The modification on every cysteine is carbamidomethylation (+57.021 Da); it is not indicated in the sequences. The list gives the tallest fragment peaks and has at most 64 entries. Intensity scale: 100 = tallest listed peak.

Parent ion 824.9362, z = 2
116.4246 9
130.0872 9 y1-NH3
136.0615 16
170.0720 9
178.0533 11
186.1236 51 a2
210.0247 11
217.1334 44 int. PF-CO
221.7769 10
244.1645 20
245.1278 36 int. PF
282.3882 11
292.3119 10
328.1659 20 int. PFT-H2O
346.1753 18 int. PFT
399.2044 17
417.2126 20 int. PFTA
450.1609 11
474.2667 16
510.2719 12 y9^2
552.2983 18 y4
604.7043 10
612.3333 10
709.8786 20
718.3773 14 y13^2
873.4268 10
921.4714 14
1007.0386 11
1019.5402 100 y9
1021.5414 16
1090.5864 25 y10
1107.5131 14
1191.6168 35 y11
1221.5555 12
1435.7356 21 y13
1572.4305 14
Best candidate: NVPFTAPAEGLYLEK
Confidence: 0.90
Monoisotopic mass: 1647.8508 Da | Precursor error: +4.3 ppm | Share of listed intensity explained: 60% | Bonds covered: 5 of 14 | Source protein: tRNA pseudouridine synthase A (truA, P65848) | Protein positions: 226-240 | Measured neutral mass: 1647.858 Da | Order not fixed by the main ion series: N1-V2, P3-F4, P7-L11, Y12-K15

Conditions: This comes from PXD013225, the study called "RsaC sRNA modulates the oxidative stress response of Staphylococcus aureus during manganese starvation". The sample is from Staphylococcus aureus. For digestion, trypsin was used.